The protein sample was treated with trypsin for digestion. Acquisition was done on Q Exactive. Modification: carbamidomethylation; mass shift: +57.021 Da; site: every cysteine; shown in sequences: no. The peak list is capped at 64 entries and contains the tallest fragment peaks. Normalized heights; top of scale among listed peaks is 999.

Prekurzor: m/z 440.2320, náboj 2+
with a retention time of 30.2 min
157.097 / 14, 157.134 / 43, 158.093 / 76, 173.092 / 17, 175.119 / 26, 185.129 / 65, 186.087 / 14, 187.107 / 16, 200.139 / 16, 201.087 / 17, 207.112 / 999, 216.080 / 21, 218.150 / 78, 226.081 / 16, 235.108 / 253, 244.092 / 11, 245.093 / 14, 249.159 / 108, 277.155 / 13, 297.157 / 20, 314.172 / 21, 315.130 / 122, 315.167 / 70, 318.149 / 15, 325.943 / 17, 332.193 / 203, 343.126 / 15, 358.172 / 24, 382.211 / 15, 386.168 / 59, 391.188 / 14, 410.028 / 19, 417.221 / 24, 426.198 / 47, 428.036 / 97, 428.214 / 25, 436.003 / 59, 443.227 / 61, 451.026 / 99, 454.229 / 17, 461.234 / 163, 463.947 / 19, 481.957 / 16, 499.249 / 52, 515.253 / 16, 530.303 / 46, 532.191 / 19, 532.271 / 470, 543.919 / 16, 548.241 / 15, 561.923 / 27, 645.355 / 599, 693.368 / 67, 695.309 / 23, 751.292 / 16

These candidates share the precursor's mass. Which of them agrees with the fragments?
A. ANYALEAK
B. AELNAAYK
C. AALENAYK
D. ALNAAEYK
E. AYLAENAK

E, i.e. AYLAENAK.

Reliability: 99%
Peak assignments: a2 at 207.11; y6 at 645.36; y5 at 532.27; b2 at 235.11; y3 at 332.19; y4 at 461.23; AEN internal at 315.13; YL-CO internal at 249.16; y2 at 218.15; NA-CO internal at 158.09; y3-NH3 at 315.17; LA internal at 185.13; y4-H2O at 443.23; AENA internal at 386.17; LA-CO internal at 157.13; LAEN internal at 428.21; LAE internal at 314.17; AE internal at 201.09; AE-CO internal at 173.09; y2-H2O at 200.14; EN-H2O internal at 226.08; NA internal at 186.09; YL internal at 277.16; EN internal at 244.09